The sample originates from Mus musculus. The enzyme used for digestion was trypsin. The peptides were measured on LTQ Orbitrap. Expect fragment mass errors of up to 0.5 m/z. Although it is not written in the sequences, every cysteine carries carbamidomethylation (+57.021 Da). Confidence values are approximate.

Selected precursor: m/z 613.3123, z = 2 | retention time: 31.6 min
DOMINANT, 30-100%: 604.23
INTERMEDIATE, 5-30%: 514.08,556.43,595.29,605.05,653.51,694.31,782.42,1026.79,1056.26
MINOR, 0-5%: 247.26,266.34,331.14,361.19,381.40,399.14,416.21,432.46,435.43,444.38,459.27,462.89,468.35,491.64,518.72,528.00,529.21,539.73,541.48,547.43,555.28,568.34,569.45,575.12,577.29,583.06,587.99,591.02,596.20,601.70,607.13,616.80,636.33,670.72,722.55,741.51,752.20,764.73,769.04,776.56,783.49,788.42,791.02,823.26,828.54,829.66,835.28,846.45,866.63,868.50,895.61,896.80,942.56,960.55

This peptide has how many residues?
11 residues.

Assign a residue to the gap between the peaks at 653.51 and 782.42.
A difference of 128.91 is observed; it matches glutamate (E), residue mass 129.04.

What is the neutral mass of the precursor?
1224.610 Da, obtained as 2 × (m/z − 1.00728).

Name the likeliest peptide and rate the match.
QAMLENASDIK[Label:13C(6)]
Est. probability: 99%
Close rivals: n/a

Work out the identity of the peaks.
* 266.34 = y2
* 331.14 = b3
* 381.40 = y3
* 468.35 = y4
* 556.43 = b5-NH3
* 604.23 = prec-H2O²⁺
* 653.51 = y6
* 741.51 = b7-NH3
* 782.42 = y7
* 783.49 = y7 13C
* 895.61 = y8
* 896.80 = y8 13C
* 942.56 = b9-H2O
* 960.55 = b9

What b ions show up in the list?
b3 and b9.

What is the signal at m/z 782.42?
The ion observed at m/z 782.42 is y7. It represents the last 7 residues (ENASDIK), charge 1+.